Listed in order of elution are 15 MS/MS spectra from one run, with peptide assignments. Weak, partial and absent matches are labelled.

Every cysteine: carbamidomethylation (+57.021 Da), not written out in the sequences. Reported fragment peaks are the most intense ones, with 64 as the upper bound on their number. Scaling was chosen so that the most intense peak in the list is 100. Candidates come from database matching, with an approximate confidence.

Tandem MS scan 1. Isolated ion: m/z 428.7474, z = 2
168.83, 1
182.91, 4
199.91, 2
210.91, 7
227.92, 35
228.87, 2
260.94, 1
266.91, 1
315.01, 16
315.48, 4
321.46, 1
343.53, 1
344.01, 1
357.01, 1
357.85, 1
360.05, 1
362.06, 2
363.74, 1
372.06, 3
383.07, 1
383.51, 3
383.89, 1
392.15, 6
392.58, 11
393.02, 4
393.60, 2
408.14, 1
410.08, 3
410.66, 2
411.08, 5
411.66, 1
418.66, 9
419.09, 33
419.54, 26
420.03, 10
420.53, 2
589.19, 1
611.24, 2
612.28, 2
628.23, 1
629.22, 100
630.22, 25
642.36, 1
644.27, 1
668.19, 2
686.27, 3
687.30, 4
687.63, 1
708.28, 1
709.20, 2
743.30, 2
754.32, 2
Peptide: INPTAVNK 0.70
Measured neutral mass: 855.480 Da
Fragment annotation:
- 210.91: b2-NH3
- 227.92: b2
- 315.01: y6 2+
- 419.54: prec-H2O 2+
- 629.22: y6
- 630.22: y6 13C
- 743.30: y7

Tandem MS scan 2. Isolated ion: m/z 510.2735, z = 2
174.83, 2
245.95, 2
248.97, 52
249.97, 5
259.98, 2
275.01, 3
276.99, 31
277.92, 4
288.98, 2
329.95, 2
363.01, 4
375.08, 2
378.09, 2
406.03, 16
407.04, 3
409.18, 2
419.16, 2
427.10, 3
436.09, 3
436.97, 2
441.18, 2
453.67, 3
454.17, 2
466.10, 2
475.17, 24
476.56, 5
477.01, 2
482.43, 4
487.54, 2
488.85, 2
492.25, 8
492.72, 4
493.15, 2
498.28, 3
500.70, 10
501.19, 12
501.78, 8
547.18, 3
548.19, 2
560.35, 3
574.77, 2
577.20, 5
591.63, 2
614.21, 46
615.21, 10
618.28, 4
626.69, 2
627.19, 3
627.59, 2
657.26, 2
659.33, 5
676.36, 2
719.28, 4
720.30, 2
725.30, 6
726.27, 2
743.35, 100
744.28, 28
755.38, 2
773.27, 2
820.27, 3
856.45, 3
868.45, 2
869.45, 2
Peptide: YIEPDLAAK 0.65
Measured neutral mass: 1018.532 Da
Fragment annotation:
- 248.97: a2
- 276.99: b2
- 406.03: b3
- 407.04: b3 13C
- 475.17: a4
- 501.19: prec-H2O 2+
- 614.21: y6
- 615.21: y6 13C
- 618.28: b5
- 725.30: y7-H2O
- 743.35: y7
- 744.28: y7 13C
- 856.45: y8

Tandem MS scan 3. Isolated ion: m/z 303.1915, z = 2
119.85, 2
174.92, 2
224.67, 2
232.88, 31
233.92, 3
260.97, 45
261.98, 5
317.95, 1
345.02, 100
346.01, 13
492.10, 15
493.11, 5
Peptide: unidentified
Measured neutral mass: 604.368 Da

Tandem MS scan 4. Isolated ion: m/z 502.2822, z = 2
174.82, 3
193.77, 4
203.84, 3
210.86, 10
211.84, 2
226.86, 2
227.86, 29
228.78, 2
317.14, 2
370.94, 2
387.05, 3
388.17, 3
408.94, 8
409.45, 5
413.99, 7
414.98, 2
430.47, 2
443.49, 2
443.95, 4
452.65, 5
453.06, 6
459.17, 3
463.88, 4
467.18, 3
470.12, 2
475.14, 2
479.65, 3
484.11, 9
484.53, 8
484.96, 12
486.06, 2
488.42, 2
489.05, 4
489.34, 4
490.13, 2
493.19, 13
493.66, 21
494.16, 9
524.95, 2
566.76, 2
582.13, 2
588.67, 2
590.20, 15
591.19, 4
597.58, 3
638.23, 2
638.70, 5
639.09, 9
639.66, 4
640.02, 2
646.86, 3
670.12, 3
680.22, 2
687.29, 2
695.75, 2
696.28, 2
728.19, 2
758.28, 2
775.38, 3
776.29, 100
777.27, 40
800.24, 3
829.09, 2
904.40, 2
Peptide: VQWTTALGK 0.95
Modified residues: none | Backbone bonds with an ion: 7 of 8 | Measured neutral mass: 1002.550 Da
Fragment annotation:
- 203.84: y2
- 210.86: b2-NH3
- 227.86: b2
- 317.14: y3
- 388.17: y4
- 413.99: b3
- 414.98: b3 13C
- 452.65: y8 2+
- 489.34: y5
- 493.19: prec-H2O 2+
- 590.20: y6
- 591.19: y6 13C
- 670.12: b6-NH3
- 758.28: y7-H2O
- 776.29: y7
- 777.27: y7 13C
- 800.24: b7

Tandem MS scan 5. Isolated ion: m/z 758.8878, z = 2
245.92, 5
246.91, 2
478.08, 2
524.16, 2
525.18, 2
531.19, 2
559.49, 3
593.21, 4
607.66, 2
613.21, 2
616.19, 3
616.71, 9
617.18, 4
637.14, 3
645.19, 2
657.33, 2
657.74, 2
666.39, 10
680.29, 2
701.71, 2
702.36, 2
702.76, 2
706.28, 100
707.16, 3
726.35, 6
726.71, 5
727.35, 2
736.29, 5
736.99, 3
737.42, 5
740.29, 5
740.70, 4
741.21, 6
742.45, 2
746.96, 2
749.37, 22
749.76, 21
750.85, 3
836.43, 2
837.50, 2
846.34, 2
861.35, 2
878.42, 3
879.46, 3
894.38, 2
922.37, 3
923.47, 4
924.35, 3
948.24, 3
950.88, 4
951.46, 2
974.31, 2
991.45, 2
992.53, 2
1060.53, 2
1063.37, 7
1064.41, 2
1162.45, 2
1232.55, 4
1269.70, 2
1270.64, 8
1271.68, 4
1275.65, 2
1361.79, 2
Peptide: no confident match
Measured neutral mass: 1515.761 Da

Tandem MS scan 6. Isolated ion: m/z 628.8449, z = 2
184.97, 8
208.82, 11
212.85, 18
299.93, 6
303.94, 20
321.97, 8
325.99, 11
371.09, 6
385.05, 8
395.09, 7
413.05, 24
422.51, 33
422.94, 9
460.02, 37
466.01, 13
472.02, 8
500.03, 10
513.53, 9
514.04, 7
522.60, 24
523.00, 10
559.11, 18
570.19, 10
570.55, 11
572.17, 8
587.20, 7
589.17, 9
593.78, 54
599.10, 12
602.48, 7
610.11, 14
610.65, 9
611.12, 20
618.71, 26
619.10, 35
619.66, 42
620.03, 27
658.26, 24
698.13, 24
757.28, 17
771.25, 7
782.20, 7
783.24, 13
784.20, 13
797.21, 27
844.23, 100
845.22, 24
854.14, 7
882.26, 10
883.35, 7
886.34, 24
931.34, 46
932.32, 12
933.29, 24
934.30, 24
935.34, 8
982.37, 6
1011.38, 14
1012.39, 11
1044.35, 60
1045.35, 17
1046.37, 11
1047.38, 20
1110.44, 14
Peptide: IVLSPSAEIDGR 0.80
Measured neutral mass: 1255.675 Da
Fragment annotation:
- 184.97: a2
- 212.85: b2
- 325.99: b3
- 385.05: a4
- 395.09: b4-H2O
- 413.05: b4
- 422.51: y8 2+
- 460.02: y4
- 466.01: y9 2+
- 522.60: y10 2+
- 589.17: y5
- 619.66: prec-H2O 2+
- 797.21: b8
- 844.23: y8
- 845.22: y8 13C
- 931.34: y9
- 932.32: y9 13C
- 1044.35: y10
- 1045.35: y10 13C

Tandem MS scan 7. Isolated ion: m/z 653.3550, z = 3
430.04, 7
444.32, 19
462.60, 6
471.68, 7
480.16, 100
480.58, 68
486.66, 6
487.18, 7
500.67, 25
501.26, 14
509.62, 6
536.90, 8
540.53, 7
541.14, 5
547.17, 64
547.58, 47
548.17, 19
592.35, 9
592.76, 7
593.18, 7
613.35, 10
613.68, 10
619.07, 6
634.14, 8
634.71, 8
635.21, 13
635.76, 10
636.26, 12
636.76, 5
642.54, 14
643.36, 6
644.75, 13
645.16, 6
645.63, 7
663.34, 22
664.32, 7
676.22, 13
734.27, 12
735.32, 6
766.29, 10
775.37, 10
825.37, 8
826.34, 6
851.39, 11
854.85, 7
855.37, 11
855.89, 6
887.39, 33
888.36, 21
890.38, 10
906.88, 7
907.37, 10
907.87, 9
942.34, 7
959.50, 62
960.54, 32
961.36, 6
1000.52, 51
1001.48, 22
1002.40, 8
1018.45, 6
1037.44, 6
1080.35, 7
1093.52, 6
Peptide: not identified
Measured neutral mass: 1957.043 Da

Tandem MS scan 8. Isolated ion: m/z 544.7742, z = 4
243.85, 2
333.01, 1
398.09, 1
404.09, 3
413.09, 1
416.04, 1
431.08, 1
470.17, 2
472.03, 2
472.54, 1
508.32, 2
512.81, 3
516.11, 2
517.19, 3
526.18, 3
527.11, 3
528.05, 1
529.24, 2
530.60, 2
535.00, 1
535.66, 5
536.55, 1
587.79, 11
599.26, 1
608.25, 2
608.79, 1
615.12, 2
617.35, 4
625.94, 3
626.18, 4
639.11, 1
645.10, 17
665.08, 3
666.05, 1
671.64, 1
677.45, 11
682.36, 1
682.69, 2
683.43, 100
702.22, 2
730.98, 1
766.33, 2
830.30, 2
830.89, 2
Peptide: GADGDLREEFFTHLAIATGR 0.95
Modified residues: none | Backbone bonds with an ion: 7 of 19 | Measured neutral mass: 2175.068 Da
Fragment annotation:
- 243.85: b3
- 404.09: y4
- 472.03: b9 2+
- 517.19: y5
- 587.79: y15 3+
- 617.35: y11 2+
- 626.18: y16 3+
- 645.10: y17 3+
- 677.45: y18-H2O 3+
- 683.43: y18 3+

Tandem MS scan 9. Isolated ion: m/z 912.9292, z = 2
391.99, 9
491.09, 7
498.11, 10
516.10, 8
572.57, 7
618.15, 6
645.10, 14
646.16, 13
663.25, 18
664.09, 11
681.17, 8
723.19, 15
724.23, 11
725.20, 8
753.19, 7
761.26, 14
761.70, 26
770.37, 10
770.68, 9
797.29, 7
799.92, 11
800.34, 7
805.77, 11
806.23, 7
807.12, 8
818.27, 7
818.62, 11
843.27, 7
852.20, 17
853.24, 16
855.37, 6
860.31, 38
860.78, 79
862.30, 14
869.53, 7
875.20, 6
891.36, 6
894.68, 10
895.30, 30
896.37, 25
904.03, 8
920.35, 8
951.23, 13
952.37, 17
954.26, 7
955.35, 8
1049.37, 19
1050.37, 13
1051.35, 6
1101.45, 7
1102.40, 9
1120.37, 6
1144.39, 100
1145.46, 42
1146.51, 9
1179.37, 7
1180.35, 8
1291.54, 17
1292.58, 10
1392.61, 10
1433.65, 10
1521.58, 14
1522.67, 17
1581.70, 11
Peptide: no reliable match
Measured neutral mass: 1823.844 Da

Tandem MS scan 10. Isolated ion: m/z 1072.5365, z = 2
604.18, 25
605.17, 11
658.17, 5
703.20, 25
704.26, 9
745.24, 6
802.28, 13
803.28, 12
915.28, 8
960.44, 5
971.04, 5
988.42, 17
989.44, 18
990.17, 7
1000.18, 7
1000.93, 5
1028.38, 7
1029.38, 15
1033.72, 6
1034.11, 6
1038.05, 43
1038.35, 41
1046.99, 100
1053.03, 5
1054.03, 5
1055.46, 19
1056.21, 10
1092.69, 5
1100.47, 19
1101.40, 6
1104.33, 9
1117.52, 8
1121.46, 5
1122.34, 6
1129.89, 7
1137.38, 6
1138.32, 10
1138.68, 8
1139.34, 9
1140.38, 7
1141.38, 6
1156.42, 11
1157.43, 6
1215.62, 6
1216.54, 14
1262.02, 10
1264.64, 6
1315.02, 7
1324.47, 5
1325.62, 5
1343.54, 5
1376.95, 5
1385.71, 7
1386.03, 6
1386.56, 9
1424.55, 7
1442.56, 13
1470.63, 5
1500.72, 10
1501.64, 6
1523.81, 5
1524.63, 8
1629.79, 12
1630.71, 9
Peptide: EDATVENGLNIWVVSDNLR 0.90
Modified residues: none | Backbone bonds with an ion: 6 of 18 | Measured neutral mass: 2143.058 Da
Fragment annotation:
- 604.18: y5
- 605.17: y5 13C
- 703.20: y6
- 704.26: y6 13C
- 802.28: y7
- 988.42: y8
- 1156.42: b11
- 1157.43: b11 13C
- 1215.62: y10
- 1324.47: b12-H2O
- 1325.62: b12-NH3
- 1385.71: y12
- 1424.55: b13-NH3

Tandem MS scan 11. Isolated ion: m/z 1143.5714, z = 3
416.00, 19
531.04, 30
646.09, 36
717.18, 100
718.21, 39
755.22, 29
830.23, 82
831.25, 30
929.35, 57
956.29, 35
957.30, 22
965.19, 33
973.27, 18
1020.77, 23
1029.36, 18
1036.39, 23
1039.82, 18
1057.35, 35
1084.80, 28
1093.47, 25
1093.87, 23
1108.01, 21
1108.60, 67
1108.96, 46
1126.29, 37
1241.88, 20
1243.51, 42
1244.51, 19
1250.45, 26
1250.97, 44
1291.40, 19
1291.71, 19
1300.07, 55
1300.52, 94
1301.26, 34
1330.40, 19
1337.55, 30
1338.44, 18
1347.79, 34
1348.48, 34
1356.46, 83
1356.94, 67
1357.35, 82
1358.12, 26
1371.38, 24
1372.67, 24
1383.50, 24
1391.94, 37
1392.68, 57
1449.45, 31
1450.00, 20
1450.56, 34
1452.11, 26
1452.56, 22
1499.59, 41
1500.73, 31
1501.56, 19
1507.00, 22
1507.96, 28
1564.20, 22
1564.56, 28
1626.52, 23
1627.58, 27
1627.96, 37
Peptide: no peptide assigned
Measured neutral mass: 3427.692 Da

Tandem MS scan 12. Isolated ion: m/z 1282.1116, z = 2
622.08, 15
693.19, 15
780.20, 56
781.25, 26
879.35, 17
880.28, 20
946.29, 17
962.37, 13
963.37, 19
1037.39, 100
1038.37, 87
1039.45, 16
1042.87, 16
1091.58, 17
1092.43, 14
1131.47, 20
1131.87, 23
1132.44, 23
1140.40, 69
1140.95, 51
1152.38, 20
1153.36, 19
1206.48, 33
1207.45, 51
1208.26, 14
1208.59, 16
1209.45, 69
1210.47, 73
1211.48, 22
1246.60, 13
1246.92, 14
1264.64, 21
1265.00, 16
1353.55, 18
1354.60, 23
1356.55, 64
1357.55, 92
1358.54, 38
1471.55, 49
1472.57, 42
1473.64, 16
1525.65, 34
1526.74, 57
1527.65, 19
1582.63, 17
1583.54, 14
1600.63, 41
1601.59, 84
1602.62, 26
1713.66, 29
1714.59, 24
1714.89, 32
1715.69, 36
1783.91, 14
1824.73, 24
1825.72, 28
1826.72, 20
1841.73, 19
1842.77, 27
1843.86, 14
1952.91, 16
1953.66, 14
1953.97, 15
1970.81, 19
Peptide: none found
Measured neutral mass: 2562.209 Da

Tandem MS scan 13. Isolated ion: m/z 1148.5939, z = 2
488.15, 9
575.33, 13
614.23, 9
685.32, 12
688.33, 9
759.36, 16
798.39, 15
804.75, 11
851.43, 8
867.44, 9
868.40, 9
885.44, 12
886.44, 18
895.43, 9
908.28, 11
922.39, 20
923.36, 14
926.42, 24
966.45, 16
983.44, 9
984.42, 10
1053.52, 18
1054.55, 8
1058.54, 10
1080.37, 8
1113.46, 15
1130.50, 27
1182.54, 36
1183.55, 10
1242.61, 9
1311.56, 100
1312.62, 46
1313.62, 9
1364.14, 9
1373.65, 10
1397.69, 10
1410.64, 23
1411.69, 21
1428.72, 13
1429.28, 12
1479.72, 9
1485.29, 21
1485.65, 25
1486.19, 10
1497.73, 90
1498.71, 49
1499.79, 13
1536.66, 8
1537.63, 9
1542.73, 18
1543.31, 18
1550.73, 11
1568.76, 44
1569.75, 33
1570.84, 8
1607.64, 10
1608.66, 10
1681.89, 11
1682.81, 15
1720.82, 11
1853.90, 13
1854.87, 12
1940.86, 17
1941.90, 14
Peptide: unassigned
Measured neutral mass: 2295.173 Da

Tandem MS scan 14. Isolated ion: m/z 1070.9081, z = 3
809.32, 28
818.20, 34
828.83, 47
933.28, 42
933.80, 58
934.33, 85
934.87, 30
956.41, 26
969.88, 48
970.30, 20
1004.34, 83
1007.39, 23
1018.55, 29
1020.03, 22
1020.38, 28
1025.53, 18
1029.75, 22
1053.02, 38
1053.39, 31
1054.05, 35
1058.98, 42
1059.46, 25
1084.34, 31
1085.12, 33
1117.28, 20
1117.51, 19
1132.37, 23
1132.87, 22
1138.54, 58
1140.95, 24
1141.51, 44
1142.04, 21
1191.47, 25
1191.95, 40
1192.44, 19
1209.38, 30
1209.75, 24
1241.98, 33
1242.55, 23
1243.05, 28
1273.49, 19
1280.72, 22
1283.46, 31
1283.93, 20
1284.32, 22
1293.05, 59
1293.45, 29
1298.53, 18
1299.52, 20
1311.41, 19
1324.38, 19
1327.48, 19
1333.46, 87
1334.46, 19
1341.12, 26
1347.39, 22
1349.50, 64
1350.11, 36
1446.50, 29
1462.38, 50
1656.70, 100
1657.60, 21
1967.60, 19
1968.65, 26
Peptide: DALTILTTTLETAPDDLKPAIQADISTINR 0.90
Modified residues: none | Backbone bonds with an ion: 12 of 29 | Measured neutral mass: 3209.702 Da
Fragment annotation:
- 818.20: y7
- 828.83: y23 3+
- 934.33: y17 2+
- 969.88: y18 2+
- 1020.38: y19 2+
- 1025.53: b10-H2O
- 1084.34: y20 2+
- 1141.51: y21 2+
- 1191.95: y22 2+
- 1241.98: y23 2+
- 1273.49: b12
- 1280.72: y12-H2O
- 1293.05: y24 2+
- 1298.53: y12
- 1311.41: b25 2+
- 1349.50: y25 2+

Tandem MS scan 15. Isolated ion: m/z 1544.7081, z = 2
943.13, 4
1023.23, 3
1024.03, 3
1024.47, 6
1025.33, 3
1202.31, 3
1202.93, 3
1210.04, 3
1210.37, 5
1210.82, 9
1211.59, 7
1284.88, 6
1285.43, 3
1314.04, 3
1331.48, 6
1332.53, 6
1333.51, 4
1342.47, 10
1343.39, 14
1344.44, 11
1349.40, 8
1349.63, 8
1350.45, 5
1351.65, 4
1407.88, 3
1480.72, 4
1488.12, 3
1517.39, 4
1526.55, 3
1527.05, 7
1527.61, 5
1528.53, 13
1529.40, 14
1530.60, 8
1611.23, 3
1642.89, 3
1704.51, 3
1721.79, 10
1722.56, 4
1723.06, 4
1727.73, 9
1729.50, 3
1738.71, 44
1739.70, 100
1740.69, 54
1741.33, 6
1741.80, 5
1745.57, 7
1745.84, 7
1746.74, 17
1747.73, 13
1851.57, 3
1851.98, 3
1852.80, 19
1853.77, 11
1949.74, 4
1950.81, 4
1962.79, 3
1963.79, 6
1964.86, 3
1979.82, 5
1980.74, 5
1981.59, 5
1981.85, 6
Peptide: unassigned
Measured neutral mass: 3087.402 Da

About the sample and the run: This sample is of Rhizobium cf. leguminosarum origin. Conditions of this sample: material: whole cell lysate; treatment: sulfoquinovose. Protein cleavage by trypsin. Mass spectrometer LTQ Orbitrap Elite, fragmentation CID. MS2 resolution: low (0.5 m/z tolerance).